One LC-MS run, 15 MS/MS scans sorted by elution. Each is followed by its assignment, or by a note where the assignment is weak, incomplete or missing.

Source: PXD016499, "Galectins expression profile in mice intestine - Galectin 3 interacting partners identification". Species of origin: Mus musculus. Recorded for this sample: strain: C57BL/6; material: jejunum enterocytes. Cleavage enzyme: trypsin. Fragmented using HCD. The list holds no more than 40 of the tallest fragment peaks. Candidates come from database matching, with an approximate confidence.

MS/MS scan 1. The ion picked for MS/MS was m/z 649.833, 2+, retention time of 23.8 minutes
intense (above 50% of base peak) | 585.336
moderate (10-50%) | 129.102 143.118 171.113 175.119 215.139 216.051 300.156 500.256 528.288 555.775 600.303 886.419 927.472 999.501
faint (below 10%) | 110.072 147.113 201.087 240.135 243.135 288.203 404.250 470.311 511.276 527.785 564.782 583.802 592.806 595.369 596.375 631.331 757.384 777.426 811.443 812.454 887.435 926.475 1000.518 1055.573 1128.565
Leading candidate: VAEIEH[Oxidation]AEKEK (confidence 0.70)
Fragment annotation:
129.102  y1-H2O
171.113  b2
143.118  a2
886.419  y7
300.156  b3
555.775  y9-H2O++
500.256  y8++
999.501  y8
600.303  y10++
147.113  y1
110.072  immonium H
1128.565  y9
757.384  y6
564.782  y9++
404.250  y3

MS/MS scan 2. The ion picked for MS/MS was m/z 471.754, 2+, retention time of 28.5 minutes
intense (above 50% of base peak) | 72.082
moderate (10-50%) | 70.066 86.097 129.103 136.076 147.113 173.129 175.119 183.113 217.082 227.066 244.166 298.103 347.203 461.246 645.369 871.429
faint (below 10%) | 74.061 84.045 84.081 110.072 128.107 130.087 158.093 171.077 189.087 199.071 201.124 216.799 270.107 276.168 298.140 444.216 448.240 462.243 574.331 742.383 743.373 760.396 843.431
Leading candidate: VT[Dehydrated]DALNATR (confidence 0.50); alternatively VTD[Dehydrated]ALNATR (confidence 0.40)
Protein's organism: Mus musculus
Fragment annotation (best match):
72.082  immonium V
461.246  y4
86.097  immonium L/I
175.119  y1
347.203  y3
183.113  b2
645.369  y6
74.061  immonium T
171.077  int. T[Dehydrated]D-CO
843.431  y8
276.168  y2
574.331  y5
298.140  b3
760.396  y7
199.071  int. T[Dehydrated]D
742.383  y7-H2O
444.216  y4-NH3
743.373  y7-NH3
158.093  y1-NH3
270.107  int. T[Dehydrated]DA

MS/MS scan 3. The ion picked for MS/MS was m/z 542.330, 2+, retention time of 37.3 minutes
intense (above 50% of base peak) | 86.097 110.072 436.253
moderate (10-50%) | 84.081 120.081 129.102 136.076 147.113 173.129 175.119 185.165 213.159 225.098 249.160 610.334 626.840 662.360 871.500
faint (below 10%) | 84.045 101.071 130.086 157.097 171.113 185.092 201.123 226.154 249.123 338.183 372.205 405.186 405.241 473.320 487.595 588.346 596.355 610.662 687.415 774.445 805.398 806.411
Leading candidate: LVPSVN[Deamidated]GIRK (confidence 0.99)
Cleavages seen: 6 of 9 | Protein's organism: Mus musculus | Order taken from the database: L1-V2, G7-R9
Fragment annotation:
436.253  y8++
86.097  immonium L/I
185.165  a2
129.102  y1-H2O
871.500  y8
147.113  y1
84.081  immonium K-NH3
213.159  b2
130.086  y1-NH3
473.320  y4
774.445  y7
588.346  y5
687.415  y6

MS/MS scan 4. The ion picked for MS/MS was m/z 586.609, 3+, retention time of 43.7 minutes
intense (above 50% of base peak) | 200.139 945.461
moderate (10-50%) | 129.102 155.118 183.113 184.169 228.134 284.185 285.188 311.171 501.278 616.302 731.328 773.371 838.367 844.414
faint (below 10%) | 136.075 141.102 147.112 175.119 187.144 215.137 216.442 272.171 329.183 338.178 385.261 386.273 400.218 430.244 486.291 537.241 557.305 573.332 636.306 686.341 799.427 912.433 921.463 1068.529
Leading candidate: GQDHVVSDFSEH[Oxidation]GSLK (confidence 0.35)
Fragment annotation:
773.371  y7
129.102  y1-H2O
838.367  b8
686.341  y6
537.241  b5
147.112  y1
636.306  b6
557.305  y5

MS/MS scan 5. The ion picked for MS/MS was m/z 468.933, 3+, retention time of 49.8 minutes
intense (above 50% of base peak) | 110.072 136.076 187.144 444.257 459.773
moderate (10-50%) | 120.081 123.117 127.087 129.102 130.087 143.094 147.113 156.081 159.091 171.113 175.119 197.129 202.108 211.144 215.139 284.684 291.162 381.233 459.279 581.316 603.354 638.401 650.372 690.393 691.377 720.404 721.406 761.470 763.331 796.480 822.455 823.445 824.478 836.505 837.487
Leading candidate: no peptide assigned

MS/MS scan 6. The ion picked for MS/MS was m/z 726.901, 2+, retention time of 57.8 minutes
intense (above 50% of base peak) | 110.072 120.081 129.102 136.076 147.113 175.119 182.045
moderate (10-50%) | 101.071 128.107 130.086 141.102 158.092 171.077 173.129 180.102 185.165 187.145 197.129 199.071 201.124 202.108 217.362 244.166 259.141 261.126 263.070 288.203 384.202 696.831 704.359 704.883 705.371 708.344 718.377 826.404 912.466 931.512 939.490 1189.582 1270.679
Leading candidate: [Delta:H(2)C(2)]-RAFIITGQTYTR (confidence 0.40)
Fragment annotation:
175.119  y1
136.076  immonium Y
120.081  immonium F
718.377  precursor-NH3++
826.404  y7
708.344  y6-NH3
939.490  y8
101.071  immonium Q
1270.679  y11
259.141  y2-NH3
384.202  b3-NH3
158.092  y1-NH3

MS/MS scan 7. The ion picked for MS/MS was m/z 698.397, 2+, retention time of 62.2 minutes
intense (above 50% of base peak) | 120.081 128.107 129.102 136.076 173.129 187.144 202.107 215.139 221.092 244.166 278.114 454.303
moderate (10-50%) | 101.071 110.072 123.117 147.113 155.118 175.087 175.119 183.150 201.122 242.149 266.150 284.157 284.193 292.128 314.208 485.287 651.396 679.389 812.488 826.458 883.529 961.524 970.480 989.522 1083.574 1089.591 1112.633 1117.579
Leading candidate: [Acetyl]-LQTQASATVPIPK (confidence 0.85)
Cleavages seen: 6 of 12 | Protein's organism: Mus musculus | Order taken from the database: L1-Q2, T3-Q4, S6-V9, P10-I11
Fragment annotation:
244.166  y2
454.303  y4
128.107  a1
129.102  y1-H2O
1112.633  y11
284.157  b2
147.113  y1
883.529  y9
266.150  b2-H2O
812.488  y8
101.071  immonium Q

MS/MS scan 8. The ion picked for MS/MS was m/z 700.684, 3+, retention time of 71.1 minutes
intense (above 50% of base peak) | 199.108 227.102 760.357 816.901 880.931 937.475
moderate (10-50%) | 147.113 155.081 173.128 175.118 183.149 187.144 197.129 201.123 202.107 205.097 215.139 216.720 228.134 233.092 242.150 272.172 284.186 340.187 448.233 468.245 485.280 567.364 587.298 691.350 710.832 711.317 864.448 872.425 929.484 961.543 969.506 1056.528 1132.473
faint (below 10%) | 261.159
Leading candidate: [Delta:H(2)C(2)]-EAIQLVNTREEVEDLC[Carbamidomethyl]R (confidence 0.40)
Fragment annotation:
227.102  b2
880.931  y14++
199.108  a2
816.901  y13++
937.475  y15++
760.357  y12++
872.425  y14-NH3++
175.118  y1
448.233  y3
710.832  y11++
242.150  int. IQ
340.187  b3
468.245  b4

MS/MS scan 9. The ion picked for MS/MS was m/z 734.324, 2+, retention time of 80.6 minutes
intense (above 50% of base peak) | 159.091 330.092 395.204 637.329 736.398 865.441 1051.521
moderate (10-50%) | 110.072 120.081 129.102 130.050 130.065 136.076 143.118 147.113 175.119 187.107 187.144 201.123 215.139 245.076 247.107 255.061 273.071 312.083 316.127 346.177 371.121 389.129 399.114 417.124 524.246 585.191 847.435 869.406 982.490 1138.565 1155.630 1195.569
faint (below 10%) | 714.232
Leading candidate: [Acetyl]-DDGSWEVIEGYR (confidence 0.85)
Cleavages seen: 9 of 11 | Protein's organism: Mus musculus | Order taken from the database: D1-D2, G10-Y11
Fragment annotation:
865.441  y7
1051.521  y8
637.329  y5
736.398  y6
159.091  immonium W
330.092  b3
395.204  y3
524.246  y4
399.114  b4-H2O
175.119  y1
273.071  b2
417.124  b4
255.061  b2-H2O
245.076  a2
585.191  b5-H2O
136.076  immonium Y
389.129  a4
316.127  int. WE
1195.569  y10
130.050  a1
312.083  b3-H2O
847.435  y7-H2O
714.232  b6-H2O

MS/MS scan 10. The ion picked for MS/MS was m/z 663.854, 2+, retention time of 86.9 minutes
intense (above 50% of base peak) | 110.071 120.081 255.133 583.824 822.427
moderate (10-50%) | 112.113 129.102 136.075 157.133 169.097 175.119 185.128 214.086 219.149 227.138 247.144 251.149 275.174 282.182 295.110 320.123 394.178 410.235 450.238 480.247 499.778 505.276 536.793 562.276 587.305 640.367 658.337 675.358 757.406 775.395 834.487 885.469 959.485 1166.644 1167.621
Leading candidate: [Delta:H(2)C(2)]-IDLHFLQQMR (confidence 0.85)
Cleavages seen: 6 of 9 | Protein's organism: Mus musculus | Order taken from the database: I1-D2, Q7-M9
Fragment annotation:
120.081  immonium F
822.427  y6
110.071  immonium H
255.133  b2
675.358  y5
175.119  y1
480.247  y7++
959.485  y7
658.337  y5-NH3
505.276  b4
251.149  int. LH
227.138  a2
562.276  y4
112.113  a1
536.793  y8++

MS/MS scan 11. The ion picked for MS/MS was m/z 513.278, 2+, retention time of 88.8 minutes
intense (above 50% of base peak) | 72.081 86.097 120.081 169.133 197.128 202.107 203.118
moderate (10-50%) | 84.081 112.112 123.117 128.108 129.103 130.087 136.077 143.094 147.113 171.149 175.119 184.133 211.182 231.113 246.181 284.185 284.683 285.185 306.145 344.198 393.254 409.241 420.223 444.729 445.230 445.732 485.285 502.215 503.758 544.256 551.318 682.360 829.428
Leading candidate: [Delta:H(2)C(2)]-LGFMSAFVK (confidence 0.90)
Cleavages seen: 6 of 8 | Protein's organism: Mus musculus | Order taken from the database: L1-G2, S5-A6
Fragment annotation:
197.128  b2
86.097  immonium L/I
120.081  immonium F
169.133  a2
72.081  immonium V
682.360  y6
551.318  y5
129.103  y1-H2O
147.113  y1
344.198  b3
84.081  immonium K-NH3
130.087  y1-NH3
112.112  a1
246.181  y2
306.145  int. SAF
544.256  b5-H2O
829.428  y7
393.254  y3

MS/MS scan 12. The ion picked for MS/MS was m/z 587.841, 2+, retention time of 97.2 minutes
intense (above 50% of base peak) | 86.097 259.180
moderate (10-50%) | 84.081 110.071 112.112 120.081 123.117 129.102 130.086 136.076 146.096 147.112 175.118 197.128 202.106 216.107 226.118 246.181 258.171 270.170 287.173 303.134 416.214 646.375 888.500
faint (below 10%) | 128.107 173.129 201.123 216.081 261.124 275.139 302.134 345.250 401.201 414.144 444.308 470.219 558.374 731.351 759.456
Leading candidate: [Delta:H(2)C(2)]-LFEISDVVVK (confidence 0.85)
Cleavages seen: 7 of 9 | Protein's organism: Mus musculus | Order taken from the database: L1-F2, S5-D6
Fragment annotation:
259.180  a2
86.097  immonium L/I
120.081  immonium F
287.173  b2
888.500  y8
147.112  y1
129.102  y1-H2O
416.214  b3
646.375  y6
84.081  immonium K-NH3
112.112  a1
130.086  y1-NH3
246.181  y2
201.123  int. IS
759.456  y7
731.351  b6
302.134  int. SDV
173.129  int. IS-CO
401.201  int. SDVV
345.250  y3

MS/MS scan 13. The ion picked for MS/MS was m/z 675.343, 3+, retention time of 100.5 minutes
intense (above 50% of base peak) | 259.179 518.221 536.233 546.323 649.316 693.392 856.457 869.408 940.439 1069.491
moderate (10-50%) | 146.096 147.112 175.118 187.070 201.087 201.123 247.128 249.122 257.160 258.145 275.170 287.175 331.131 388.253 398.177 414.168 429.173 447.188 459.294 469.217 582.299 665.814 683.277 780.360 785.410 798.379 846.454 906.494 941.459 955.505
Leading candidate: [Acetyl]-AFHALSEAAEVYFSAIQK (confidence 0.75)
Fragment annotation:
693.392  y6
1069.491  b10
856.457  y7
869.408  b8
546.323  y5
940.439  b9
798.379  b7
201.087  int. EA
147.112  y1
582.299  b5
258.145  y2-NH3
469.217  b4
398.177  b3
257.160  y2-H2O
275.170  y2
388.253  y3
201.123  int. LS
780.360  b7-H2O
459.294  y4

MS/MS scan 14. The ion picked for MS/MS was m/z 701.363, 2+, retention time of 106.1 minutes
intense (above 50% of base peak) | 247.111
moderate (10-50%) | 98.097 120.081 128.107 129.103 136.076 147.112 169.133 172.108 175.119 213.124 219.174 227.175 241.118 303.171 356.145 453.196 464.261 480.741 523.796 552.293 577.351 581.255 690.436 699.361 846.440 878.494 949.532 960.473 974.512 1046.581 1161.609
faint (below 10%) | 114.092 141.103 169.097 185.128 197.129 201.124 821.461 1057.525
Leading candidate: [Delta:H(2)C(2)]-VDDPAGMLLAAFR (confidence 0.90)
Cleavages seen: 9 of 12 | Protein's organism: Mus musculus | Order taken from the database: V1-D2, A10-F12
Fragment annotation:
356.145  b3
1046.581  y10
878.494  y8
175.119  y1
120.081  immonium F
241.118  b2
213.124  a2
949.532  y9
690.436  y6
464.261  y4
1161.609  y11
577.351  y5
523.796  y10++
581.255  b6
98.097  a1
453.196  b4
227.175  int. LL
185.128  int. LA
169.097  int. PA
821.461  y7
141.103  int. PA-CO

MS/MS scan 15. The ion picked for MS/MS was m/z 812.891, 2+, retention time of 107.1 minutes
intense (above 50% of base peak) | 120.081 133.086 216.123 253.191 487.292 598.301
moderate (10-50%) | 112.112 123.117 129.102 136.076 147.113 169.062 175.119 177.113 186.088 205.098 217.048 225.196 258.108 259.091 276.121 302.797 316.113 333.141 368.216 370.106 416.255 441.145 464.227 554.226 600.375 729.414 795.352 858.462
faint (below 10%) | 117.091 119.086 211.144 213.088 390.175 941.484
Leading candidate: [Delta:H(2)C(2)]-LLYAIEETEGFGQE (confidence 0.90)
Cleavages seen: 8 of 13 | Protein's organism: Mus musculus | Order taken from the database: L1-L2, T8-F11, Q13-E14
Fragment annotation:
487.292  b4
120.081  immonium F
253.191  b2
225.196  a2
416.255  b3
600.375  b5
316.113  y3-NH3
186.088  int. GQ
259.091  y2-NH3
258.108  y2-H2O
136.076  immonium Y
729.414  b6
112.112  a1
858.462  b7
333.141  y3
205.098  int. GF
276.121  y2
390.175  int. GFGQ